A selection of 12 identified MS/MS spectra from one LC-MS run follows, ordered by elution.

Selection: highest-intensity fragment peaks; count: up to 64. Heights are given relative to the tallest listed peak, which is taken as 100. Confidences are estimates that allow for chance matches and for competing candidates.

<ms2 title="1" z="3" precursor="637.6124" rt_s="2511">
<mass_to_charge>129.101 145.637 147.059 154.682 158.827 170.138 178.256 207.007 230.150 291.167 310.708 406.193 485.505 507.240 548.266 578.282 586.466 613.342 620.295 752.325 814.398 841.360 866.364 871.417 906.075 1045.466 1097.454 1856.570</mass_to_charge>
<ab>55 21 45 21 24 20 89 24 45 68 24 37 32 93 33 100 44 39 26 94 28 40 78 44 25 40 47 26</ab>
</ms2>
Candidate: KTPTQEEGC[+71.0371]NC[+71.0371]ATDSGK (confidence 90%)
Assignments: y(6) 578.28, y(7) 752.33, y(5) 507.24, y(8) 866.36, y(3) 291.17, y(1)-H2O 129.10, y(10) 1097.45, b(2) 230.15, b(8) 871.42, b(9) 1045.47, y(4) 406.19, b(7) 814.40

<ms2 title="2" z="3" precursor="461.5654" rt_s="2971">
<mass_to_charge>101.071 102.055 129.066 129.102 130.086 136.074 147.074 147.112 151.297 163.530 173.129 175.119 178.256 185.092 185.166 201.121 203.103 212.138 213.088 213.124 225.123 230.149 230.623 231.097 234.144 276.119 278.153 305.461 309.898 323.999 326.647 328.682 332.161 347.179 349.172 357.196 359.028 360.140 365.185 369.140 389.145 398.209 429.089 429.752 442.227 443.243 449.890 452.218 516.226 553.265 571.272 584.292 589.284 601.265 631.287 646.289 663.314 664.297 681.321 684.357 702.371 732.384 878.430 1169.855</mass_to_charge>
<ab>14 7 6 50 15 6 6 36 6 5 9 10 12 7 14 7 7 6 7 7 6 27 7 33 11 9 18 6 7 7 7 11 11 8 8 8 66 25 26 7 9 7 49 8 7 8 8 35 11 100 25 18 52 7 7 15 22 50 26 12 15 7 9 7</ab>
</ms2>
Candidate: TKTEELQTSSMK (confidence 99%)
Modified residues: none
Precursor error: -1.1 ppm
Assignments: y(5) 553.27, b(5) 589.28, y(6)-NH3 664.30, y(1)-H2O 129.10, y(1) 147.11, y(4) 452.22, TE internal 231.10, b(2) 230.15, y(3) 365.19, y(6) 681.32, b(5)-H2O 571.27, TEE internal 360.14, y(6)-H2O 663.31, y(2) 278.15, y(1)-NH3 130.09, b(6) 702.37, imm(Q) 101.07, b(6)-H2O 684.36, y(6)-H2O^2 332.16, TSS internal 276.12, y(3)-H2O 347.18, imm(E) 102.06, b(4)-H2O 442.23, b(4)^2 230.62, TE-CO internal 203.10, TE-H2O internal 213.09, b(2)-NH3 213.12, b(2)-H2O 212.14

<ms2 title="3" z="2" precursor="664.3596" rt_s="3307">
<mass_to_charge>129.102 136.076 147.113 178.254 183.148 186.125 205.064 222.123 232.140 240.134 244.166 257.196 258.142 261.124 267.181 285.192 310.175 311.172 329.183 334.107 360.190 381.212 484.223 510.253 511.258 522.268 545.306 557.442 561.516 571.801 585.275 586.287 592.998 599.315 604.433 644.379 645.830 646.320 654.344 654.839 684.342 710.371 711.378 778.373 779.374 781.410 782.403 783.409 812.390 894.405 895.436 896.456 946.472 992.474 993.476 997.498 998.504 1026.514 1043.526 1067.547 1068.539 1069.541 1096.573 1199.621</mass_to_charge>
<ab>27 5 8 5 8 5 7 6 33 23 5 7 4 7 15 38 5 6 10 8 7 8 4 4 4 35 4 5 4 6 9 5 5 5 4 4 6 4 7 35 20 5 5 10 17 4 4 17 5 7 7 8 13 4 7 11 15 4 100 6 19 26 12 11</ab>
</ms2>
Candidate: KGVPYVVTHDGR (confidence 99%)
Modified residues: none
Precursor error: +0.2 ppm
Assignments: y(9) 1043.53, b(3) 285.19, y(9)^2 522.27, y(2) 232.14, y(6) 684.34, y(7) 783.41, b(3)-H2O 267.18, y(8) 946.47, b(10) 1096.57, y(11) 1199.62, y(5) 585.28, PY internal 261.12, a(3) 257.20, VPY internal 360.19, y(10)^2 571.80, b(2) 186.13, imm(Y) 136.08, b(5) 545.31, b(6) 644.38, y(4) 484.22
Looks chimeric with: EKATNASLEAYK (2+, m/z 662.84): y(1) 147.11, b(2) 258.14, y(2) 310.18, b(3) 329.18, y(3) 381.21, y(4) 510.25, y(6) 710.37, y(7) 781.41

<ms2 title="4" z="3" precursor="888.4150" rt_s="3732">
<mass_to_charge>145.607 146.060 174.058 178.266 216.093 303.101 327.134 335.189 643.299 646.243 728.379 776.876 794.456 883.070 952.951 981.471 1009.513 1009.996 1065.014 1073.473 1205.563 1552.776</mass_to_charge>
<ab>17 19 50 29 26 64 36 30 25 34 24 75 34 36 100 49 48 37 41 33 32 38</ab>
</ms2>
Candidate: [+42.0106]-MESQQLSQHPHISHGSAC[+71.0371]ASVTSK (confidence 90%)
Assignments: y(18)^2 952.95, y(15)^2 776.88, b(2) 303.10, b(1) 174.06, y(10) 981.47, y(19)^2 1009.51, y(20)-NH3^2 1065.01, y(15) 1552.78, b(5) 646.24, y(12) 1205.56, y(3) 335.19

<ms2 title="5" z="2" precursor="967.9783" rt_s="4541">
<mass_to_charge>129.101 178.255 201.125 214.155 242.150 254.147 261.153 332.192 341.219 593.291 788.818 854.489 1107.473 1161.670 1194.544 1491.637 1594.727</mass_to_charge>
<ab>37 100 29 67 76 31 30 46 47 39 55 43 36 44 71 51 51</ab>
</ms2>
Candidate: QLVGETISDANM[Oxidation]NTLAGGK (confidence 90%)
Modified residues: oxidation on M12
Precursor error: +0.3 ppm
Assignments: b(2) 242.15, y(12) 1194.54, a(2) 214.16, y(16) 1594.73, b(3) 341.22, y(4) 332.19, y(1)-H2O 129.10, y(3) 261.15, IS internal 201.13

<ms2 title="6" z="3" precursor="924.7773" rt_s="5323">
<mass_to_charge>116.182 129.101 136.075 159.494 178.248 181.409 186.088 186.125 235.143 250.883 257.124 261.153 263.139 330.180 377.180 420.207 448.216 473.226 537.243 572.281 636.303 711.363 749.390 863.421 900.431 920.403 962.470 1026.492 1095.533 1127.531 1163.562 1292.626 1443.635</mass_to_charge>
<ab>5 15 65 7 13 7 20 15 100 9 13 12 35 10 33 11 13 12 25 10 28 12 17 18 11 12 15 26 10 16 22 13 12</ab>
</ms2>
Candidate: YVNAATGKPAPM[Oxidation]ISDDVYNIVM[Oxidation]ENK (confidence 90%)
Modified residues: oxidation on M12 and oxidation on M22
Precursor error: -1.6 ppm
Assignments: a(2) 235.14, imm(Y) 136.08, b(2) 263.14, b(3) 377.18, y(5) 636.30, y(8) 1026.49, y(4) 537.24, NA internal 186.09, y(7) 863.42, y(6) 749.39, y(20)^2 1127.53, y(1)-H2O 129.10, GK internal 186.13, NAA internal 257.12, b(4) 448.22, y(2) 261.15, y(15)^2 900.43, y(20)-CH4SO^2 1095.53

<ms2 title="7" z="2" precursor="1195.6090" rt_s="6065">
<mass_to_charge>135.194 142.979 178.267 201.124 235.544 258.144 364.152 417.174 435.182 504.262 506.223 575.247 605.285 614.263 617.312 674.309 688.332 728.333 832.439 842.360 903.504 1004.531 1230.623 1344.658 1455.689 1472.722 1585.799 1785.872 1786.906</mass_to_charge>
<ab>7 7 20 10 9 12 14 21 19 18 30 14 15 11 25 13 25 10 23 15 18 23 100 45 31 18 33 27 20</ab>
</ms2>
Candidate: ASEFAVSLLQNPETASQIDIEK (confidence 90%)
Modified residues: none
Precursor error: +0.9 ppm
Assignments: y(11) 1230.62, y(12) 1344.66, y(14) 1585.80, y(13)-NH3 1455.69, b(5) 506.22, y(7) 832.44, y(9) 1004.53, b(4)-H2O 417.17, b(4) 435.18, y(4) 504.26, y(13) 1472.72, b(6) 605.29, b(7)-H2O 674.31, y(2)-H2O 258.14, SL internal 201.12

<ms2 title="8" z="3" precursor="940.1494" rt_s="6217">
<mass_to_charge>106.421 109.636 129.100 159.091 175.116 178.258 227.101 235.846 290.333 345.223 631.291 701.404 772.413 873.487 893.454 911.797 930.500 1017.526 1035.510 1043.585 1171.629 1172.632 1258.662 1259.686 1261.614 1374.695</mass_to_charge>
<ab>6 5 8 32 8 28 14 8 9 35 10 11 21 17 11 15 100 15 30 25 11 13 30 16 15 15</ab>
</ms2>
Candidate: AASYADKINTPELWSQIGTAQLDGLR (confidence 90%)
Modified residues: none
Precursor error: -1.2 ppm
Assignments: y(9) 930.50, y(3) 345.22, imm(W) 159.09, b(10) 1035.51, y(12) 1258.66, y(10) 1043.59, y(8) 873.49, b(13) 1374.70, b(12) 1261.61, PE internal 227.10, y(11) iso1 1172.63, y(11) 1171.63, y(6) 701.40, y(1) 175.12

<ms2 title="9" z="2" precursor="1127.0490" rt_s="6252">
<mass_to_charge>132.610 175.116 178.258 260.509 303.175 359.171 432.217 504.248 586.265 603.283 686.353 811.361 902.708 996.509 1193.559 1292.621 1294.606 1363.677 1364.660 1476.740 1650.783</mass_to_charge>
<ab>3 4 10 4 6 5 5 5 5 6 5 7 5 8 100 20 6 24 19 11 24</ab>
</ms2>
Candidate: SSITDVC[+71.0371]LAVPVWYSEEQR (confidence 90%)
Assignments: y(9) 1193.56, y(13) 1650.78, y(11) 1363.68, y(10) 1292.62, y(12) 1476.74, y(6) 811.36, y(2) 303.18, b(6) 603.28, C[+71.0371]LA internal 359.17, y(3) 432.22, y(1) 175.12

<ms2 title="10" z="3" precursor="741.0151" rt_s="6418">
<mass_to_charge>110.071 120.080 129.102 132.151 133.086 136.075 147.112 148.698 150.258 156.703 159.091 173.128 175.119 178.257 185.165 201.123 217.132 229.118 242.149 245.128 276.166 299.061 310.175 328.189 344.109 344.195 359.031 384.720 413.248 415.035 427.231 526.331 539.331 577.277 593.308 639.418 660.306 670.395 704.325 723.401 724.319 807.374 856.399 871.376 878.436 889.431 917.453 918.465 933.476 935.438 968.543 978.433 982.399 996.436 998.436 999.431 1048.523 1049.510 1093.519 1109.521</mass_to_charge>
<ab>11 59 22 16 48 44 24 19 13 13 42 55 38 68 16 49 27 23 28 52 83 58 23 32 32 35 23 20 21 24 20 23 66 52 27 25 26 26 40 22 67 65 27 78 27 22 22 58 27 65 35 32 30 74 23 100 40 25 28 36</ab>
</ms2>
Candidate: QVLDM[Oxidation]TYELIQFM[Oxidation]WDTR (confidence 99%)
Modified residues: oxidation on M5 and oxidation on M13
Precursor error: +0.2 ppm
Assignments: y(7) 999.43, y(2) 276.17, y(6) 871.38, b(8) 996.44, y(5) 724.32, y(6)-CH4SO 807.37, y(7)-CH4SO 935.44, imm(F) 120.08, y(4) 577.28, imm(Y) 136.08, imm(W) 159.09, y(8)-CH4SO 1048.52, b(6) 704.33, y(1) 175.12, b(9) 1109.52, b(8)-H2O 978.43, VLD internal 328.19, y(7)-NH3 982.40, y(5)-CH4SO 660.31

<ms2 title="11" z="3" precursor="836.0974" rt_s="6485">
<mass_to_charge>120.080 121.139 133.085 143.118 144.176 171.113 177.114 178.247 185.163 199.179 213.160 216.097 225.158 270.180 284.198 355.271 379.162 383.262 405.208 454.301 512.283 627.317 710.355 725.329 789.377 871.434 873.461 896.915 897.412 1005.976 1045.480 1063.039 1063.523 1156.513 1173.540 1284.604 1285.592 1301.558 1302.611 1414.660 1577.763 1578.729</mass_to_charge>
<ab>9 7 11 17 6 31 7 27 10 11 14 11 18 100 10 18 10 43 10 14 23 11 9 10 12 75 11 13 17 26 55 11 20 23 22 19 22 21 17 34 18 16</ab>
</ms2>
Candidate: GLVLIAFSQYLQQC[+71.0371]PFDEHVK (confidence 90%)
Assignments: b(3) 270.18, y(7) 871.43, y(8) 1045.48, b(4) 383.26, y(11) 1414.66, b(2) 171.11, y(16)^2 1005.98, y(4) 512.28, y(9)-NH3 1156.51, y(9) 1173.54, a(4) 355.27, y(12) 1577.76, a(2) 143.12, y(14)^2 iso1 897.41, LV internal 213.16, y(14)^2 896.92, y(12)^2 789.38, SQ internal 216.10, y(5) 627.32, PFDEHV internal 725.33, SQY internal 379.16, imm(F) 120.08

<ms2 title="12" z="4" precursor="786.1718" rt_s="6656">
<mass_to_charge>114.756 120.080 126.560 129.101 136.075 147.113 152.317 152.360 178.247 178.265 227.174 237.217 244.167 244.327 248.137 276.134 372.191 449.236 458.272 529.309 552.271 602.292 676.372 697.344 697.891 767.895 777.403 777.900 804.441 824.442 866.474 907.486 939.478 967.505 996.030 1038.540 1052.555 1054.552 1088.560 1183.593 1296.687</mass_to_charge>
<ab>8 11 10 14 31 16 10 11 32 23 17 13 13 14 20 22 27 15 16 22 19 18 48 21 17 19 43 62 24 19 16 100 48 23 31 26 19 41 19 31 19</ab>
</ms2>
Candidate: M[Oxidation]KPEVEQELAHILLTELLAYQFASPVR (confidence 90%)
Modified residues: oxidation on M1
Precursor error: +0.0 ppm
Assignments: b(16)^2 939.48, y(6) 676.37, imm(Y) 136.08, b(17)^2 996.03, y(9) 1038.54, y(7) 804.44, y(8) 967.51, b(2) 276.13, y(5) 529.31, b(14)^2 824.44, b(13)^2 767.90, b(18)^2 1052.56, y(4) 458.27, imm(F) 120.08

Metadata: Yeast (Saccharomyces cerevisiae) strains expressing HA-tagged Tom40 or a Tom40-18 variant were compared with a pdr5-deletion strain carrying the empty p426-ADH vector, four replicates each. The design likely probes proteins associated with the mitochondrial outer membrane translocase Tom40. Conditions of this sample: organism: Saccharomyces cerevisiae. Enzymatic digestion was performed using trypsin. MS/MS fragmentation: HCD.